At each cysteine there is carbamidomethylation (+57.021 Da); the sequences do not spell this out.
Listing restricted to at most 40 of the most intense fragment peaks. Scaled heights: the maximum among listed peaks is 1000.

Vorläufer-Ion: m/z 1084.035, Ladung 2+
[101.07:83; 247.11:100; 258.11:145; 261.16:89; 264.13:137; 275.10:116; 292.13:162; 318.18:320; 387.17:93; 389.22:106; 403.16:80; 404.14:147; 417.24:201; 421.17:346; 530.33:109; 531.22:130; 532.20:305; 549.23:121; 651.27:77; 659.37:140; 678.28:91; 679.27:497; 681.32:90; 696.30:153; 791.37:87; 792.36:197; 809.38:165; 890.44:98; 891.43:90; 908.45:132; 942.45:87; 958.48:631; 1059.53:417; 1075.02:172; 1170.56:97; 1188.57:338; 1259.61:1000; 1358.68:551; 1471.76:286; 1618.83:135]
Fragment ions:
261.16	y2
318.18	y3
417.24	y4
530.33	y5
659.37	y6
958.48	y9
1059.53	y10
1188.57	y11
1259.61	y12
1358.68	y13
1471.76	y14
1618.83	y15
292.13	b2
421.17	b3
549.23	b4
696.30	b5
809.38	b6
908.45	b7
1170.56	y11-H2O
275.10	b2-NH3
403.16	b3-H2O
404.14	b3-NH3
531.22	b4-H2O
532.20	b4-NH3
678.28	b5-H2O
679.27	b5-NH3
791.37	b6-H2O
792.36	b6-NH3
890.44	b7-H2O
891.43	b7-NH3
101.07	a1
264.13	a2
1075.02	precursor-H2O²⁺
258.11	internal-EQ
389.22	internal-QFL
Top hit: QYEQFLVAETPSDELVGNK
Confidence: 99%
Elemental formula: C96H147N23O34
Matched intensity: 95%
Protein: SOUL heme-binding protein (AXG93_411s1090, A0A176VGZ4)
Order not shown by the fragments: Q1-Y2, P11-D13, N18-K19

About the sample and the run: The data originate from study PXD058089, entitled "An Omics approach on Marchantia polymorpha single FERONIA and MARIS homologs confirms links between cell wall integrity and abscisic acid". Organism: Marchantia polymorpha. Sample conditions: run type: fraction series; material: thallus with rhizoids; pooled conditions: Tak-1, Tak-2, Mpfer-1, Mpmri-1; extract: strong cation exchange fractionation; fraction: SCX fraction 5. Protease used: trypsin. Measured on Q Exactive Plus (HCD).